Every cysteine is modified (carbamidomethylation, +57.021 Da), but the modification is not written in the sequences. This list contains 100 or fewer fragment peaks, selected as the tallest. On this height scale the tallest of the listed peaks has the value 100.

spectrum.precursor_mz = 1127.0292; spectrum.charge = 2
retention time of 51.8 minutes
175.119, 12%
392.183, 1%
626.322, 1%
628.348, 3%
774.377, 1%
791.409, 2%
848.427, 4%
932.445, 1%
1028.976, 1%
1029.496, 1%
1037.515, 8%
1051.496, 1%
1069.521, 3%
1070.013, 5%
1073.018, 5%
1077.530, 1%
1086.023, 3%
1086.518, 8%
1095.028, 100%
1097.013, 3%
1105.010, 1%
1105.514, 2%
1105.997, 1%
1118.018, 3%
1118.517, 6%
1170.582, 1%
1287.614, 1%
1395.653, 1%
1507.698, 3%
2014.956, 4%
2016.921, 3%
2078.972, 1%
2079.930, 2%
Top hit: no reliable match
Precursor neutral mass: 2252.044 Da

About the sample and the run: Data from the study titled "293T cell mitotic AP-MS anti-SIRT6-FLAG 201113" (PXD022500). The sample was sourced from Homo sapiens. Proteolysis was carried out with trypsin. The spectra come from Q Exactive HF, and fragmentation was by HCD.